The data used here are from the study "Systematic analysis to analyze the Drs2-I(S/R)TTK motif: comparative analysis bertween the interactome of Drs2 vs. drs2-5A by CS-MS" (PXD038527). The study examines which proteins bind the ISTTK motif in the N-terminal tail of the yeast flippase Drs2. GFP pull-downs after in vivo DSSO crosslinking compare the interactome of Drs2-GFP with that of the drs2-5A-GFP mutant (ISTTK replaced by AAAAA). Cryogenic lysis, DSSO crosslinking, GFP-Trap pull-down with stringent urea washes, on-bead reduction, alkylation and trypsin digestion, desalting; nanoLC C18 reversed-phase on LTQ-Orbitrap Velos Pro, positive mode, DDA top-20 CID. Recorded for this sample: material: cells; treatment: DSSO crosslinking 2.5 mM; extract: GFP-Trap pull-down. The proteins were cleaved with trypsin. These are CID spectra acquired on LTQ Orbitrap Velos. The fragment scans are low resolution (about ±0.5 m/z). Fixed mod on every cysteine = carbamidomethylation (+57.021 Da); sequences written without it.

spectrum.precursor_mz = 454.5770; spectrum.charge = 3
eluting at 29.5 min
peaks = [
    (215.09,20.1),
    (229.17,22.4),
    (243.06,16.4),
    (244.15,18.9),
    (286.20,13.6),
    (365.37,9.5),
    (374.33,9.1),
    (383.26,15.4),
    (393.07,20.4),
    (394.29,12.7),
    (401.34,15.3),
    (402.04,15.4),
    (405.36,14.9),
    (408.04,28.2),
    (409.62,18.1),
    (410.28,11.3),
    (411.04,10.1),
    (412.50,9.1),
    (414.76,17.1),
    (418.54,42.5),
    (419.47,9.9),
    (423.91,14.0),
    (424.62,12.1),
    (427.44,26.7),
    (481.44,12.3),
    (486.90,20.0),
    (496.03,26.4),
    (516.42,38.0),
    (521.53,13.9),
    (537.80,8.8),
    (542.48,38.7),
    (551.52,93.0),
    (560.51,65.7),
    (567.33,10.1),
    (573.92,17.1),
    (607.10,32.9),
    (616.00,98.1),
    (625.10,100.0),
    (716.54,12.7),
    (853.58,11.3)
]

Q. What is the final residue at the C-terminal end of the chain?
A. Arginine [R].

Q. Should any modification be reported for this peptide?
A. None to report.

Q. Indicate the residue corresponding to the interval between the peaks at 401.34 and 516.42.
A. A gap of 115.08 fits aspartate (D), residue mass 115.03.

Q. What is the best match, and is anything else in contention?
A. IEEHHTVDIIR (0.99)

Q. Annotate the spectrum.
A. 625.10 y10^2+; 551.52 y9-H2O^2+; 560.51 y9^2+; 516.42 y4; 427.44 y7^2+; 496.03 y8^2+; 215.09 a2; 414.76 b7-H2O^2+; 243.06 b2; 383.26 y3-H2O; 401.34 y3; 423.91 b7^2+; 716.54 y6; 481.44 b8^2+; 853.58 y7; 365.37 b6-H2O^2+; 374.33 b6^2+; 537.80 b9^2+

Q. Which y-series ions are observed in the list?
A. y3, y4, y6, y7, y8, y9 and y10.

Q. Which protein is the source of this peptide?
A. Trafficking protein particle complex subunit 33 (TRS33, Q99394), residues 90 to 100.